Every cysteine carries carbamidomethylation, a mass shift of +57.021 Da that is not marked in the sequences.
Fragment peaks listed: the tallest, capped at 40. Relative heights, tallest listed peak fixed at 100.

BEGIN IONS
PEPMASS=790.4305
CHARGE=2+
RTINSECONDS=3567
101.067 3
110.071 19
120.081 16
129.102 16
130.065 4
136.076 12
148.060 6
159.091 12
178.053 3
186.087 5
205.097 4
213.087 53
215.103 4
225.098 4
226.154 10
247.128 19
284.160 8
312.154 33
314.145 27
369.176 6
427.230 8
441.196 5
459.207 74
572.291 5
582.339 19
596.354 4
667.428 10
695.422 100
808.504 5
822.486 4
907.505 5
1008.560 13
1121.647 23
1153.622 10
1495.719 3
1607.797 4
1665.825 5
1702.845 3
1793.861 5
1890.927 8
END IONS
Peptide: ANQIPKVAWIPDVE
ID confidence: confident, 99%
Formula: C73H114N18O21; Theoretical neutral mass: 1578.8406 Da; Precursor mass error: +3.7 ppm; Cleavages seen: 8 of 13; Protein: Secretogranin-2 (Scg2, Q03517); Protein positions: 477-490; Protein's organism: Mus musculus; Neutral mass: 1578.846 Da; Residues the ladder does not order: A1-N2, P5-A8, P11-D12
Labelled peaks:
- 148.060: y1
- 247.128: y2
- 459.207: y4
- 572.291: y5
- 1153.622: y10
- 186.087: b2
- 314.145: b3
- 427.230: b4
- 822.486: b8
- 1008.560: b9
- 1121.647: b10
- 441.196: y4-18
- 312.154: PDV internal
- 582.339: PKVAW internal
- 695.422: PKVAWI internal
- 159.091: immonium W

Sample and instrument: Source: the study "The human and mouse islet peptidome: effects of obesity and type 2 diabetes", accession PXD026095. Organisms in this study: Homo sapiens and Mus musculus. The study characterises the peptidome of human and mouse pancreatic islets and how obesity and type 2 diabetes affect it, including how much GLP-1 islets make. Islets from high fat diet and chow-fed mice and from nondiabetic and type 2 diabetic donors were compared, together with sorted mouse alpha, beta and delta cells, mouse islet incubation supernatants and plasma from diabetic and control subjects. Enzyme: none (no digestion step). Data acquired on Q Exactive.